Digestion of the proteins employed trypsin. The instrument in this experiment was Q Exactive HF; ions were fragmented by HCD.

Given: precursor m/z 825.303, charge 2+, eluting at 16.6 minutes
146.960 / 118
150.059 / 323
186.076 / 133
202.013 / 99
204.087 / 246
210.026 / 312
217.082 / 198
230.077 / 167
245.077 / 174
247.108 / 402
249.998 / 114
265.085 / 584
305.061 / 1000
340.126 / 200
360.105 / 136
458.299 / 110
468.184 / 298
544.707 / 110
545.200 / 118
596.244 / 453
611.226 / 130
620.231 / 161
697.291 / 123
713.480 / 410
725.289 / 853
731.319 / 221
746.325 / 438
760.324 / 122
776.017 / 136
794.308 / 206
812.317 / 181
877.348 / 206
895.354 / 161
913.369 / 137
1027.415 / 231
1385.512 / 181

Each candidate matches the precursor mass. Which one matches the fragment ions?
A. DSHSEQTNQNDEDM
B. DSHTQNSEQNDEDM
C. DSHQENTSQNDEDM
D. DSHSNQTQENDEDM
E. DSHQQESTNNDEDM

Selected: E, DSHQQESTNNDEDM. Matching b and y ions: 5 for A, 5 for B, 7 for C, 5 for D and 10 for E.

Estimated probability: 99%
Fragment assignments:
725.289,b6
265.085,y2
596.244,b5
150.059,y1
468.184,b4
1027.415,b9
794.308,b7-H2O
340.126,b3
217.082,int. ES
812.317,b7
1385.512,b12
245.077,int. DE
230.077,int. ND
620.231,b11-NH3++
895.354,b8-H2O
913.369,b8
360.105,int. DED
697.291,a6